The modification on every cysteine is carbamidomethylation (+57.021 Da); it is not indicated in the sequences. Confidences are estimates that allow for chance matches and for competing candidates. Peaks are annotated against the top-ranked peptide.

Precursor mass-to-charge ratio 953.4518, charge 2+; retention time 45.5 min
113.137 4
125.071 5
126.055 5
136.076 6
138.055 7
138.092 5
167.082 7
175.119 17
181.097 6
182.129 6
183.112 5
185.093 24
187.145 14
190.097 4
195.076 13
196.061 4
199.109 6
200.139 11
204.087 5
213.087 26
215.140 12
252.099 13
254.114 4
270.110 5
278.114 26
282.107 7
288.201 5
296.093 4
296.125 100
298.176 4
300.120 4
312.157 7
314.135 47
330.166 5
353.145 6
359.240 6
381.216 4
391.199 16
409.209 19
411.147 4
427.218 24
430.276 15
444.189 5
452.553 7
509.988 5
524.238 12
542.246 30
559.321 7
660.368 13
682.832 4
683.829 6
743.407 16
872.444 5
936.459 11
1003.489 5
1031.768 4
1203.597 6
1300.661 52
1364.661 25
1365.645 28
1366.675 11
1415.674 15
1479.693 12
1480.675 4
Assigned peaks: 175.119 -> y1 +R, 288.201 -> y2 +L, 359.240 -> y3 +A, 430.276 -> y4 +A, 559.321 -> y5 +E, 660.368 -> y6 +T, 936.459 -> y8 +EM[Oxidation], 1364.661 -> y12, 682.832 -> y12 2+, 1479.693 -> y13 +D, 213.087 -> b2 +DP, 314.135 -> b3 +T, 427.218 -> b4 +L, 542.246 -> b5 +D, 743.407 -> y7-CH4SO, 872.444 -> y8-CH4SO, 1003.489 -> y9-CH4SO, 1203.597 -> y11-CH4SO, 1300.661 -> y12-CH4SO, 195.076 -> b2-H2O, 296.125 -> b3-H2O, 409.209 -> b4-H2O, 524.238 -> b5-H2O, 185.093 -> a2, 181.097 -> int(PT-H2O), 187.145 -> int(TL-CO), 199.109 -> int(PT), 215.140 -> int(TL), 282.107 -> int(DPS-H2O), 298.176 -> int(PSL), 300.120 -> int(DPS), 312.157 -> int(TLD-H2O), 330.166 -> int(TLD)
Match: DPTLDPSLMEM[Oxidation]TEAALR
Estimated probability: 70%
Alternative assignments: DPTLDPSLM[Oxidation]EMTEAALR (prob. 30%)
The peaks do not settle the modification site.
Protein match: Intestinal-type alkaline phosphatase (ALPI, P09923); Measured neutral mass: 1904.889 Da

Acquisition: Origin (species): Homo sapiens. Digestion was done with trypsin. Acquired with HCD fragmentation.